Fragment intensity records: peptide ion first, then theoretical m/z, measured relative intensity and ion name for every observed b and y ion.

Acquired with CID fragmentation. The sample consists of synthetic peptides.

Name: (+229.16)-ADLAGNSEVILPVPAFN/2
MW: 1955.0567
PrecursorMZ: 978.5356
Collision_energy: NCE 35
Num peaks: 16
280.129 10 y2
448.219 559 y4
600.355 40 b4
644.340 629 y6
657.377 40 b5
757.424 869 y7
771.420 20 b6
858.452 10 b7
870.508 120 y8
987.494 30 b8
1086.563 160 b9
1185.651 10 y11
1199.647 909 b10
1312.731 999 b11
1508.852 639 b13
1676.942 10 b15

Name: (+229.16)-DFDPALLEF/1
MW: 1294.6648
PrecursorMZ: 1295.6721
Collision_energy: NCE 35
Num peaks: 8
492.266 50 b2
607.292 999 b3
689.387 40 y6
704.345 30 b4
775.382 190 b5
888.466 420 b6
1001.551 440 b7
1130.593 529 b8

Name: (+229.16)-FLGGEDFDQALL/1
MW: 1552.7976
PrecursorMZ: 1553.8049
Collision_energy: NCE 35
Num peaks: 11
490.323 40 b2
547.344 30 b3
604.366 30 b4
733.408 110 b5
848.435 460 b6
995.504 110 b7
1110.531 999 b8
1177.573 20 y11
1238.589 430 b9
1309.626 709 b10
1422.710 859 b11

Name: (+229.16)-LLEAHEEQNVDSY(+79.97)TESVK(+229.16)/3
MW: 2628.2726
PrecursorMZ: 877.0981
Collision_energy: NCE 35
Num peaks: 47
343.254 80 b1
346.213 30 y4(2+)
376.276 669 y1
397.242 40 b5(2+)
456.338 50 b2
461.763 150 b6(2+)
475.344 160 y2
518.252 50 y6(2+)
526.285 110 b7(2+)
562.376 350 y3
585.381 150 b3
590.314 290 b8(2+)
619.281 20 y8(2+)
647.335 689 b9(2+)
656.418 90 b4
668.815 70 y9(2+)
691.419 220 y4
696.870 999 b10(2+)
754.383 879 b11(2+)
789.866 360 y11(2+)
792.466 549 y5
793.477 370 b5
797.899 380 b12(2+)
854.387 240 y12(2+)
918.909 70 y13(2+)
919.414 110 b13(2+)
922.520 120 b6
969.938 110 b14(2+)
987.438 100 y14(2+)
1022.957 130 y15(2+)
1034.459 410 b15(2+)
1035.496 250 y6
1051.562 150 b7
1077.975 60 b16(2+)
1087.478 30 y16(2+)
1122.528 420 y7
1127.509 80 b17(2+)
1144.020 50 y17(2+)
1179.621 80 b8
1237.555 619 y8
1293.664 30 b9
1336.624 120 y9
1392.732 30 b10
1450.666 70 y10
1507.759 80 b11
1578.725 120 y11
1594.791 70 b12

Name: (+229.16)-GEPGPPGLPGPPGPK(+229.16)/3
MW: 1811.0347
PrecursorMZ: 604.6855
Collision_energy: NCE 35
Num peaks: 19
314.205 20 y4(2+)
362.731 330 y5(2+)
376.276 20 y1
416.234 40 b2
439.768 999 y7(2+)
473.328 50 y2
496.311 10 y8(2+)
530.350 20 y3
570.308 30 b4
573.348 10 y10(2+)
621.874 20 y11(2+)
627.403 50 y4
698.911 40 y13(2+)
724.456 70 y5
781.477 30 y6
821.435 70 b7
878.530 190 y7
934.520 490 b8
1088.594 50 b10

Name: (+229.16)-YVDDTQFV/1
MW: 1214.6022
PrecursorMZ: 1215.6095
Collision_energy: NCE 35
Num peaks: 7
393.213 100 y3
492.302 150 b2
607.329 559 b3
722.356 999 b4
823.383 290 y7
951.462 819 b6
1098.531 889 b7

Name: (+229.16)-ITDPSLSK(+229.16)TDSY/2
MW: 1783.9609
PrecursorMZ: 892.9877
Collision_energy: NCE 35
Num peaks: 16
343.254 70 b1
444.302 50 b2
559.329 999 b3
650.897 50 b8(2+)
701.421 40 b9(2+)
743.414 20 b5
758.935 909 b10(2+)
802.451 100 b11(2+)
842.446 30 y5
856.498 20 b6
929.478 50 y6
943.530 10 b7
1042.562 20 y7
1226.647 979 y9
1341.674 40 y10
1442.721 70 y11

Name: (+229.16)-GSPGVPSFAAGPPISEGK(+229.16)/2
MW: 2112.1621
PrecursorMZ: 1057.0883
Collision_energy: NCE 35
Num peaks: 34
374.224 90 b2
376.276 30 y1
433.297 130 y2
528.298 200 b4
562.340 20 y3
627.366 500 b5
649.372 110 y4
695.382 20 y12(2+)
724.419 10 b6
743.909 50 y13(2+)
793.443 10 y14(2+)
811.451 40 b7
859.509 90 y6
870.480 130 y16(2+)
913.996 30 y17(2+)
956.561 410 y7
958.520 100 b8
1013.583 430 y8
1029.557 170 b9
1084.620 210 y9
1100.594 200 b10
1155.657 170 y10
1157.615 270 b11
1302.725 60 y11
1389.758 40 y12
1464.805 80 b14
1486.810 999 y13
1551.837 30 b15
1585.879 30 y14
1642.900 20 y15
1680.879 70 b16
1737.901 30 b17
1739.953 120 y16
1826.985 20 y17

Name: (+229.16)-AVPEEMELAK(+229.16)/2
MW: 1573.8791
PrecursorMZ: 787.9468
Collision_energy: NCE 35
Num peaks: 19
301.207 260 b1
376.276 90 y1
400.276 380 b2
447.313 90 y2
560.397 130 y3
588.313 20 y8(2+)
626.371 60 b4
637.847 20 y9(2+)
689.440 60 y4
755.414 100 b5
820.480 110 y5
886.454 40 b6
949.523 90 y6
1015.497 110 b7
1078.565 20 y7
1128.581 60 b8
1175.618 999 y8
1199.618 70 b9
1274.686 100 y9

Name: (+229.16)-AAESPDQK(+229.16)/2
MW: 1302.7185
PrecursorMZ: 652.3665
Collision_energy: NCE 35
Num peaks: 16
301.207 180 b1
372.244 120 b2
376.276 120 y1
402.227 20 y5(2+)
466.748 50 y6(2+)
501.287 470 b3
502.267 130 y7(2+)
504.334 999 y2
588.319 360 b4
619.361 60 y3
716.414 210 y4
800.399 869 b6
803.446 340 y5
928.457 50 b7
932.489 120 y6
1003.526 170 y7